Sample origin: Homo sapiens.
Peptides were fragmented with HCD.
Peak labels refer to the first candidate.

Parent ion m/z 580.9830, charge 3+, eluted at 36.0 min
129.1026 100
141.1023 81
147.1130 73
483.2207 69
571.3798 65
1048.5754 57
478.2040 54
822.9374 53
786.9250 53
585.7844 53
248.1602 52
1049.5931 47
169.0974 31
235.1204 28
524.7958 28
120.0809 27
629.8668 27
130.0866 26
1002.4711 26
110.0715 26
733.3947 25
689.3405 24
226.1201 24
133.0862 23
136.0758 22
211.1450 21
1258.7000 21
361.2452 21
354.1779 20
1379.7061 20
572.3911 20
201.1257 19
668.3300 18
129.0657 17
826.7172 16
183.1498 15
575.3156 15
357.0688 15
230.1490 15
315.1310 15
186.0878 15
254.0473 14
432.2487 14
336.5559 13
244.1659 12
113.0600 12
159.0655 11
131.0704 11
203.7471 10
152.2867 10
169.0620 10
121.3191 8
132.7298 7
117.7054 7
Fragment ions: y1 = 147.1130 | y2 = 248.1602 | y3 = 361.2452 | y5 = 571.3798 | y9 = 1048.5754 | y9++ = 524.7958 | y11 = 1258.7000 | y11++ = 629.8668 | y14++ = 786.9250 | b2 = 169.0974 | b3 = 226.1201 | b4 = 354.1779 | b5 = 483.2207 | b11++ = 585.7844 | y1-H2O = 129.1026 | y1-NH3 = 130.0866 | y2-H2O = 230.1490 | a2 = 141.1023 | precursor-NH3+++ = 575.3156 | internal-AG = 129.0657 | internal-PL-CO = 183.1498 | internal-GQ = 186.0878 | internal-PL = 211.1450 | internal-PH = 235.1204 | internal-GQE = 315.1310 | internal-PHQD = 478.2040 | H immonium = 110.0715
Peptide: PAGQEPLPHQDPLLTK
Assignment confidence: 0.99
Alternatives: -
Mods: none
Formula: C78H125N21O24
Theoretical neutral mass: 1739.9206 Da
Precursor mass error: +3.8 ppm
Explained intensity: 67%
Protein match: Regulator of G-protein signaling 3 (RGS3, P49796)